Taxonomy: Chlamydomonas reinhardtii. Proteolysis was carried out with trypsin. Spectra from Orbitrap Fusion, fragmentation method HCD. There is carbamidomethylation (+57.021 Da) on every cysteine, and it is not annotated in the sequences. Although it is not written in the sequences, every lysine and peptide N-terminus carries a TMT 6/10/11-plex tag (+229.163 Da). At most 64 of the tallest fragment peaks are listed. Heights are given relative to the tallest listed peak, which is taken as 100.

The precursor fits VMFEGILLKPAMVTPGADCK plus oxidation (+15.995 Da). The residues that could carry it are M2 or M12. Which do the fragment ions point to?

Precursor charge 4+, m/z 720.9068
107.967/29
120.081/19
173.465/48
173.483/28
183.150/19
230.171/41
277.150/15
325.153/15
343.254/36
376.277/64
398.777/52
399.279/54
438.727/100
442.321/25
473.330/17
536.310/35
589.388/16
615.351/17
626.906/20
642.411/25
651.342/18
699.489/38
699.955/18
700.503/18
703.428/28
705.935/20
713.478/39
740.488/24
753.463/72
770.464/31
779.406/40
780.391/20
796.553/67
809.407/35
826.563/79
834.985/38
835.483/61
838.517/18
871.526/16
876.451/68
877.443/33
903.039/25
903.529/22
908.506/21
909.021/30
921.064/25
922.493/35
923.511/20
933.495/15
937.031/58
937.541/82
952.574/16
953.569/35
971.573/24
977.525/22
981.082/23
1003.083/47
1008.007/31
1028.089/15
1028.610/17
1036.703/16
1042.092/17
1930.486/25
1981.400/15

Supporting ion data: b9²⁺ at 753.463, b5 at 809.407 and b6 at 922.493. Fit: M2, not M12. Localized to M2: VM[Oxidation]FEGILLKPAMVTPGADCK.

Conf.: 0.99
Identified fragments: Imm-F 120.081; intact tag 230.171; y1 376.277; y6²⁺ 438.727; y2 536.310; y3 651.342; b9²⁺ 753.463; y5 779.406; b5 809.407; y6 876.451; b12²⁺ 903.039; b6 922.493; y13²⁺ 923.511; b13²⁺ 952.574; b14²⁺ 1003.083; y15-NH3²⁺ 1028.089